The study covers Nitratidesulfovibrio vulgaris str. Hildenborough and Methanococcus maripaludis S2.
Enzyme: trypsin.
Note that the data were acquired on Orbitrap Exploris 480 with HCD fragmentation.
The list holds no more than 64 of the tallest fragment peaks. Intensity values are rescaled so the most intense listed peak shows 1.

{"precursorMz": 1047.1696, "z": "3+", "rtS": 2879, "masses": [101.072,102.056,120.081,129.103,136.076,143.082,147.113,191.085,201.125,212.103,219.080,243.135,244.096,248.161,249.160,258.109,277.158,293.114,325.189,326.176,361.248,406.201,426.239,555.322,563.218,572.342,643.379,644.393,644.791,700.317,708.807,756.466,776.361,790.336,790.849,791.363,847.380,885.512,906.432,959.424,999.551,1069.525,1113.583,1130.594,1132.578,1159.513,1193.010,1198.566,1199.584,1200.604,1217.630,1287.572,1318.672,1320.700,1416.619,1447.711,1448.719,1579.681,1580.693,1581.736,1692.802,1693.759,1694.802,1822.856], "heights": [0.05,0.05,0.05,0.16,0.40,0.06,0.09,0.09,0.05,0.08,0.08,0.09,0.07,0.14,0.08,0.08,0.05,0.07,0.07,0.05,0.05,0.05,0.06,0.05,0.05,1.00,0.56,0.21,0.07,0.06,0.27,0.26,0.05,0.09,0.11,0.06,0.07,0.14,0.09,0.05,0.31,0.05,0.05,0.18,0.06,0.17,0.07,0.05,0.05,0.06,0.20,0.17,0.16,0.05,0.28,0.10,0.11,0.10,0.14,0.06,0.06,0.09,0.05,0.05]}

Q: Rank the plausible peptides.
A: SMYEYRESLQEYLETSMNEIAPNLTK
Reliability: good, 90%

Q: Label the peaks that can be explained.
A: immonium Q 101.07 | immonium E 102.06 | y1-H2O 129.10 | immonium Y 136.08 | y1 147.11 | a2 191.09 | internal SL 201.13 | internal PN 212.10 | b2 219.08 | internal LE 243.14 | internal NE 244.10 | y2 248.16 | internal YL-CO 249.16 | internal QE 258.11 | internal YL 277.16 | internal YE 293.11 | internal PNL 325.19 | y3 361.25 | internal EYL 406.20 | internal PNLT 426.24 | y5-NH3 555.32 | y5 572.34 | y6 643.38 | b11²⁺ 708.81 | y7 756.47 | b12²⁺ 790.34 | y8 885.51 | y9 999.55 | y10 1130.59 | b9 1159.51 | y11-NH3 1200.60 | y11 1217.63 | b10 1287.57 | y12 1318.67 | b11 1416.62 | y13 1447.71 | y13 iso1 1448.72 | b12 1579.68 | b12 iso1 1580.69

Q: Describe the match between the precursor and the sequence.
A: The error is +11.0 ppm relative to the theoretical m/z of 1047.1581.

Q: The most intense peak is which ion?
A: For m/z 572.342, the assignment is y5: the last 5 residues (PNLTK), charge 1+.